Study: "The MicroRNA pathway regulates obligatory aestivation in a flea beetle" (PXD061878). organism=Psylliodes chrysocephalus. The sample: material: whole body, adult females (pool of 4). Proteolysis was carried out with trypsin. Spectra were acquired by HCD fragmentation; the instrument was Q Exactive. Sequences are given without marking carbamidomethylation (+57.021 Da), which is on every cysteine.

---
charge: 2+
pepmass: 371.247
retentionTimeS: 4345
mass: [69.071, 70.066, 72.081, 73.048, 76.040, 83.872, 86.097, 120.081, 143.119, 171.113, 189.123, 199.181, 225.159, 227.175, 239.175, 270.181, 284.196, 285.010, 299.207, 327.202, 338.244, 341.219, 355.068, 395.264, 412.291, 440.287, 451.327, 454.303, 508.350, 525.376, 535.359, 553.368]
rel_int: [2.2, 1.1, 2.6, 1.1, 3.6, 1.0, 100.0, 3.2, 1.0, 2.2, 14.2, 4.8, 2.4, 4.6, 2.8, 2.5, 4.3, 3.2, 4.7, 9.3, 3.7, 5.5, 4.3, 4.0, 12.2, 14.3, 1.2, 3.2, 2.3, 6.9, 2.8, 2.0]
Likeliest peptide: LGVGILIG
Conf.: 0.80
Alternatives: LGVGIILG 0.15
These differ only by I and L, which have the same mass.
Assignments under the best match: y1 (76.040), y2 (189.123), b2 (171.113), b3 (270.181), b4 (327.202), b5 (440.287), b6 (553.368), y3-H2O (284.196), b6-H2O (535.359), a2 (143.119), a4 (299.207), a5 (412.291), a6 (525.376), internal IL-CO (199.181), internal IL (227.175), immonium V (72.081), immonium L/I (86.097)